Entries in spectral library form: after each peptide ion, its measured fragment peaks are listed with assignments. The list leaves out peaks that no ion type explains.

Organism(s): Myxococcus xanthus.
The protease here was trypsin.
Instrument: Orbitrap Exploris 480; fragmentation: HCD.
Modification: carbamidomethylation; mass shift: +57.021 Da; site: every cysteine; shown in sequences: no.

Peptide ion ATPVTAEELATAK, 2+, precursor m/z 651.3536
252.134 [0.06] (b3-H2O),
270.145 [0.02] (b3),
280.166 [0.03] (TPV-H2O internal),
298.176 [0.13] (TPV internal),
319.198 [0.06] (y3),
341.218 [0.02] (a4),
351.202 [0.03] (b4-H2O),
369.214 [0.05] (b4),
390.234 [0.05] (y4),
431.179 [0.02] (TAEE internal),
470.260 [0.02] (b5),
503.323 [0.05] (y5),
556.303 [0.22] (y11-H2O²⁺),
565.308 [0.80] (y11²⁺),
627.300 [0.03] (PVTAEE internal),
632.360 [0.08] (y6),
642.348 [0.09] (precursor-H2O²⁺),
761.403 [0.15] (y7),
832.441 [0.24] (y8),
894.460 [0.02] (b9-H2O),
912.472 [0.02] (b9),
933.488 [1.00] (y9),
965.490 [0.02] (b10-H2O),
1032.556 [0.17] (y10),
1129.610 [0.25] (y11)
Confidence: 0.99